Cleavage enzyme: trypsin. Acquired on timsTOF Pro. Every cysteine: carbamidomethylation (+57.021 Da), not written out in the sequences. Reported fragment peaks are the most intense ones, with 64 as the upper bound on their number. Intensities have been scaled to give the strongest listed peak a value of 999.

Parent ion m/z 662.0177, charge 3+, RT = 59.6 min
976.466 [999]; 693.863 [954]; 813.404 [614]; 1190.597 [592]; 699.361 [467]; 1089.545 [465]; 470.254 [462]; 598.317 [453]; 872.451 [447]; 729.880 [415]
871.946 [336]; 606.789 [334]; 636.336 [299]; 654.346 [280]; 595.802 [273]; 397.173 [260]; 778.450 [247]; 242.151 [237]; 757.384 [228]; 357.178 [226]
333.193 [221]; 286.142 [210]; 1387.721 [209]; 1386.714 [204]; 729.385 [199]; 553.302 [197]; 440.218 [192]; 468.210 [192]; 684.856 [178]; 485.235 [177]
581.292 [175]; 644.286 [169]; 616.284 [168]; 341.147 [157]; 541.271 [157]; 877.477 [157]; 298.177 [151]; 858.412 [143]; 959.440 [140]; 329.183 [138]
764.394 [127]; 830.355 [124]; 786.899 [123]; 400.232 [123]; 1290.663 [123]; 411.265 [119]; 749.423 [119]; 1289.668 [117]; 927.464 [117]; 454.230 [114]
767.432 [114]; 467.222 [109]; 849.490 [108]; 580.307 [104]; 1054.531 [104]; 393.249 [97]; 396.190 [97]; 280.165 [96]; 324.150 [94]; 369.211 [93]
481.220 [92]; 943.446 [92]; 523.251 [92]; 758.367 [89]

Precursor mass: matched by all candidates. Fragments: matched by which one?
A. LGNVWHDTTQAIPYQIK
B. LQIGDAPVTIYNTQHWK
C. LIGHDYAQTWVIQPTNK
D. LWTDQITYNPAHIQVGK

Answer: B
Matched b and y ions per candidate: 0 for A, 16 for B, 2 for C and 2 for D.

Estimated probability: 99%
Marked peaks:
b2	242.151
internal-PVT-H2O	280.165
internal-IGD	286.142
internal-PVT	298.177
y2	333.193
internal-GDAP	341.147
internal-IGDA	357.178
y3	470.254
internal-NTQH	481.220
b6-H2O	580.307
b6-NH3	581.292
y9++	595.802
b6	598.317
y10-H2O++	636.336
y11-H2O++	684.856
y11++	693.863
y5	699.361
y12++	729.385
y13++	786.899
y6	813.404
y15++	871.946
y15++ 13C	872.451
b9-H2O	877.477
y16-NH3++	927.464
y7-NH3	959.440
y7	976.466
y8	1089.545
y9	1190.597
y10	1289.668
y10 13C	1290.663
b13	1386.714
b13 13C	1387.721